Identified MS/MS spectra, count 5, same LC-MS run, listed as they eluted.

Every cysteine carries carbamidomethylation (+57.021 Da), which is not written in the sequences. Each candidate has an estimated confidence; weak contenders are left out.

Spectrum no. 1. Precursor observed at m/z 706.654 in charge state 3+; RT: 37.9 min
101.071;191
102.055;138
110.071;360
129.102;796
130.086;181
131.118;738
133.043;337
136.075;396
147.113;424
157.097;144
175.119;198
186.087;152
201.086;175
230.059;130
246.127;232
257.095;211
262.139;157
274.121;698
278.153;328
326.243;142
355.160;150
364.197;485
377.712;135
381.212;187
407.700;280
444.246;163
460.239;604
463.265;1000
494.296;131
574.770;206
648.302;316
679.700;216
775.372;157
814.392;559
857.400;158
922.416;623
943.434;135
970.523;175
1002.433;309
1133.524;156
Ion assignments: 147.113 (y1+); 262.139 (y2+); 460.239 (y4+); 814.392 (y7+); 407.700 (y7++); 943.434 (y8+); 922.416 (y15++); 1002.433 (y16++); 274.121 (b2+); 129.102 (y1-H2O+); 130.086 (y1-NH3+); 246.127 (a2+); 355.160 (int. QEP); 101.071 (Q immonium); 102.055 (E immonium); 133.043 (C(cam) immonium)
Candidates, best first:
  LCMVRPCEQEPEQPTDK with an M+1 precursor, 0.90
Share of listed intensity explained: 47%
Protein match: CCN family member 3 (CCN3, P48745)
Position in protein: 243-259
Precursor neutral mass: 2116.940 Da (M+1 peak)

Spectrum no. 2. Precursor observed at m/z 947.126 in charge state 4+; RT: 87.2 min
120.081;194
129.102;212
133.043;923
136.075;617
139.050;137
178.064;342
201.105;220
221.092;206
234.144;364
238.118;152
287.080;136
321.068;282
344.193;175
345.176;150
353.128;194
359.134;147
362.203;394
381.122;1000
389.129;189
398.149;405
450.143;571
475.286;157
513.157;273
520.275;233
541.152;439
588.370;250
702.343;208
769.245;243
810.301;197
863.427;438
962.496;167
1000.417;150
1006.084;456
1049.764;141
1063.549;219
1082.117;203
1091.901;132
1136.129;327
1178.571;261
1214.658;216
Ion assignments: 234.144 (y2+); 362.203 (y3+); 475.286 (y4+); 588.370 (y5+); 863.427 (y7+); 962.496 (y8+); 1063.549 (y9+); 1178.571 (y10+); 702.343 (y12++); 1006.084 (y25+++); 1049.764 (y26+++); 1082.117 (y27+++); 221.092 (b2+); 381.122 (b3+); 541.152 (b4+); 769.245 (b6+); 129.102 (y1-H2O+); 344.193 (y3-H2O+); 345.176 (y3-NH3+); 353.128 (a3+); 513.157 (a4+); 321.068 (int. CC); 389.129 (int. CPM); 133.043 (C(cam) immonium); 136.075 (Y immonium)
Candidates, best first:
  YGCCPMPNATCCSDHLHCCPQDTVCDLIQSK with an M+1 precursor, 0.85
  anything else, 0.15
Share of listed intensity explained: 70%
Protein match: Progranulin (GRN, P28799)
Position in protein: 229-259
Precursor neutral mass: 3784.475 Da (M+1 peak)

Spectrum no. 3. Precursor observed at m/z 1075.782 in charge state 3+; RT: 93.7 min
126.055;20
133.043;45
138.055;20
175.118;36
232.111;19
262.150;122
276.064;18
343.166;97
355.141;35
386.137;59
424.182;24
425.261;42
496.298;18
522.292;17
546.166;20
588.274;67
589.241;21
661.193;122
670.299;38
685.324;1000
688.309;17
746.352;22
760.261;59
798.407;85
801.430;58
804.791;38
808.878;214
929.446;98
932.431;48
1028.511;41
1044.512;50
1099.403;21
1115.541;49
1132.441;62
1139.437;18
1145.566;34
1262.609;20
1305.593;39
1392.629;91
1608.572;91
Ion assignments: 175.118 (y1+); 262.150 (y2+); 588.274 (y5+); 685.324 (y6+); 343.166 (y6++); 798.407 (y7+); 929.446 (y8+); 1028.511 (y9+); 1115.541 (y10+); 1262.609 (y11+); 808.878 (y14++); 1132.441 (b10+); 1608.572 (b14+); 804.791 (b14++); 1139.437 (b20-H2O++); 355.141 (int. PPC); 424.182 (int. NDPP); 589.241 (int. PPCFS); 688.309 (int. PPCFSV); 133.043 (C(cam) immonium)
Candidates, best first:
  FSDGQHCSNVCSNDPPCFSVMIPPNDSR with an M+1 precursor, 0.90
Share of listed intensity explained: 73%
Protein match: Peroxidasin homolog (PXDN, Q92626)
Position in protein: 841-868
Precursor neutral mass: 3224.324 Da (M+1 peak)

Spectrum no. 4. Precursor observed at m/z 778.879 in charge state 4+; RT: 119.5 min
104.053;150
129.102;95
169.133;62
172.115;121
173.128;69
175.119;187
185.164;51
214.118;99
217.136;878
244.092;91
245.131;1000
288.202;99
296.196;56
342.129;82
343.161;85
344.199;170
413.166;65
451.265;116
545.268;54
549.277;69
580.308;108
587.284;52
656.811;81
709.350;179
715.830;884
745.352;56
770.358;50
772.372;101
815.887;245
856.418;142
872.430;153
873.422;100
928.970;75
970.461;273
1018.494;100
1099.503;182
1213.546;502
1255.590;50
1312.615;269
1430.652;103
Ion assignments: 175.119 (y1+); 549.277 (y4+); 1018.494 (y8+); 545.268 (y9++); 1430.652 (y12+); 715.830 (y12++); 772.372 (y13++); 815.887 (y14++); 872.430 (y15++); 928.970 (y16++); 745.352 (b6+); 1255.590 (b11+); 342.129 (int. PED); 413.166 (int. PEDA); 104.053 (M immonium)
Candidates, best first:
  MKEEQVQGPVELLSIPEDAPEKDWTSR with an M+1 precursor, 0.85
  MKEEQVQ[Deamidated]GPVELLSIPEDAPEKDWTSR, 0.05
A deamidated peptide is hard to tell from a heavier isotope of the unmodified one.
Share of listed intensity explained: 33%
Protein match: ESF1 homolog (ESF1, Q9H501)
Position in protein: 394-420
Precursor neutral mass: 3111.487 Da (M+1 peak)

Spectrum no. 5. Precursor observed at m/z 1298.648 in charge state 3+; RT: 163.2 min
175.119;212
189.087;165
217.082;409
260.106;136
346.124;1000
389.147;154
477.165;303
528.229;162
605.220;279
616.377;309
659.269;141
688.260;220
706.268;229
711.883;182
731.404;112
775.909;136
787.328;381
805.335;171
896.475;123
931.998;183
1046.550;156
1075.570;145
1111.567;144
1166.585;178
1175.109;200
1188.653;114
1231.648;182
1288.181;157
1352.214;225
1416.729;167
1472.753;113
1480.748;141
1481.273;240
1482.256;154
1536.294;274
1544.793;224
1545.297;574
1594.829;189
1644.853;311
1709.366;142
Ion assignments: 175.119 (y1+); 616.377 (y5+); 731.404 (y6+); 1075.570 (y9+); 1188.653 (y10+); 711.883 (y12++); 775.909 (y13++); 896.475 (y15++); 931.998 (y16++); 1046.550 (y18++); 1175.109 (y20++); 1231.648 (y21++); 1288.181 (y22++); 1352.214 (y23++); 1416.729 (y24++); 1480.748 (y25++); 1544.793 (y26++); 1644.853 (y28++); 217.082 (b2+); 346.124 (b3+); 477.165 (b4+); 605.220 (b5+); 706.268 (b6+); 805.335 (b7+); 1166.585 (y20-NH3++); 1536.294 (y26-NH3++); 688.260 (b6-H2O+); 787.328 (b7-H2O+); 189.087 (a2+); 260.106 (int. MQ); 389.147 (int. EMQ); 1545.297 (y26++ isotope)
Candidates, best first:
  SEEMQTVQQEQLLQETQALQQSFLSEKDSLLQR with an M+1 precursor, 0.90
Share of listed intensity explained: 86%
Protein match: Plectin (PLEC, Q15149)
Position in protein: 2610-2642
Precursor neutral mass: 3892.922 Da (M+1 peak)

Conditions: The sample was prepared from Homo sapiens. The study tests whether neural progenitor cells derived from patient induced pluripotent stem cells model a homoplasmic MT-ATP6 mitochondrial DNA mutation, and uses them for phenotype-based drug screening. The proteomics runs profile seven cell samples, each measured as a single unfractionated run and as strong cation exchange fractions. The digesting enzyme was trypsin. These are HCD spectra.